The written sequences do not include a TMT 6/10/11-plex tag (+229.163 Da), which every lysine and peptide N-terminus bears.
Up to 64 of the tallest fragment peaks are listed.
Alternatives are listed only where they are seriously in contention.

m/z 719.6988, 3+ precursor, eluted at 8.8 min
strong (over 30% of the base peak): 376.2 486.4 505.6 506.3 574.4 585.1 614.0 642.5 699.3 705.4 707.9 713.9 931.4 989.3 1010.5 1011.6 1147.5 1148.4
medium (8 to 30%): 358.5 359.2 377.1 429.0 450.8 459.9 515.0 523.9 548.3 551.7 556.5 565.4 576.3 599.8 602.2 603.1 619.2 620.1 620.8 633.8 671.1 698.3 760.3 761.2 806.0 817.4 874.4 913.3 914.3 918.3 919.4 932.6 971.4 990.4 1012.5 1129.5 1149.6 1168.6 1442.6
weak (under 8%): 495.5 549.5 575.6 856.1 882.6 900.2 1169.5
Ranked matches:
1. AEGDSAGTAGT(-18.01)PGGTPAGDK [25%]
2. AEGDSAGTAGTPGGT(-18.01)PAGDK [15%]
Too few site-determining ions to place the modification firmly.
Observed mass: 2156.075 Da
What each peak is (first sequence): {"376.2": "y1", "548.3": "y3", "619.2": "y4", "874.4": "y7", "931.4": "y8", "1168.6": "y11", "585.1": "y11(2+)", "699.3": "y14(2+)", "602.2": "b4", "760.3": "b6", "918.3": "b8", "459.9": "b8(2+)", "989.3": "b9", "495.5": "b9(2+)", "523.9": "b10(2+)", "1129.5": "b11", "565.4": "b11(2+)", "614.0": "b12(2+)", "642.5": "b13(2+)", "698.3": "y5-18", "913.3": "y8-18", "900.2": "b8-18", "971.4": "b9-18", "882.6": "b19-18(2+)", "359.2": "y1-17 or y5(2+)", "515.0": "y9(2+) or b10-18(2+)", "556.5": "y10(2+) or b11-18(2+)", "817.4": "y6 or b7", "713.9": "precursor-18(3+)", "377.1": "y1 isotope", "549.5": "y3 isotope", "914.3": "y8-18 isotope", "919.4": "b8 isotope", "932.6": "y8 isotope", "990.4": "b9 isotope", "1169.5": "y11 isotope"}

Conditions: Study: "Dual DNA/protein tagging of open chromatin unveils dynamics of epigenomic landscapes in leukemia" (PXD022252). Species: Homo sapiens. The sample: material: nuclear lysate; extract: streptavidin enrichment of biotin-tagged chromatin proteins. Proteins were subjected to digestion with trypsin. The instrument in this experiment was LTQ Orbitrap; ions were fragmented by CID. Fragment masses are of low resolution, good to about 0.5 m/z.